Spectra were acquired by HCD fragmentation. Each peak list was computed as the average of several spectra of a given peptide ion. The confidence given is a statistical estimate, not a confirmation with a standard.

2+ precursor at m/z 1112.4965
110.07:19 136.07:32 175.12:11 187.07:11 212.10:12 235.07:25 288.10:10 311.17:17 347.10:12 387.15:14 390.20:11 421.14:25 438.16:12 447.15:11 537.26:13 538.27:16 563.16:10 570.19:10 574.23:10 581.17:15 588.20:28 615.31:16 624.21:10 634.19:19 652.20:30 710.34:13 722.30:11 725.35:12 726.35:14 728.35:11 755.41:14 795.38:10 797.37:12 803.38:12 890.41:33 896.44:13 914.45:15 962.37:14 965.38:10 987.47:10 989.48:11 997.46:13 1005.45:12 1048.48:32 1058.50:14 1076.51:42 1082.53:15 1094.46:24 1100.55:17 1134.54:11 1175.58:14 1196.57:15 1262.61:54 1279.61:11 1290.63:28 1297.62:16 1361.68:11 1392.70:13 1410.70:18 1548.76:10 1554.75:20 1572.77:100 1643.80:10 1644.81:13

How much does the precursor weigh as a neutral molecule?
First m/z − 1.00728, then × 2: 2222.978 Da.

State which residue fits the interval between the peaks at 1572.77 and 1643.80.
The observed gap, 71.03, agrees with the residue mass of alanine (A), 71.04.

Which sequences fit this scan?
M[Oxidation]SGEC[Carbamidomethyl]APNVSVSVSTSHTTISG - 99%

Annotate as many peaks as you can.
110.07 immonium H
187.07 GE internal
212.10 PN internal
235.07 b2
311.17 PNV internal
347.10 GEC[Carbamidomethyl] internal
421.14 b4
563.16 b5-H2O
581.17 b5
588.20 b6-CH4SO
615.31 y6
624.21 a6
634.19 b6-H2O
652.20 b6
803.38 y8
890.41 y9
962.37 b9
989.48 y10
1058.50 y11-H2O
1076.51 y11
1175.58 y12
1262.61 y13
1361.68 y14
1554.75 y16-H2O
1572.77 y16
1643.80 y17
1644.81 y17 isotope

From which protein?
Keratin, type II cytoskeletal 1 (KRT1, P04264), residues 493 to 514.

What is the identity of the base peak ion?
The peak at m/z 1572.77 is y16: the last 16 residues (PNVSVSVSTSHTTISG), charge 1+.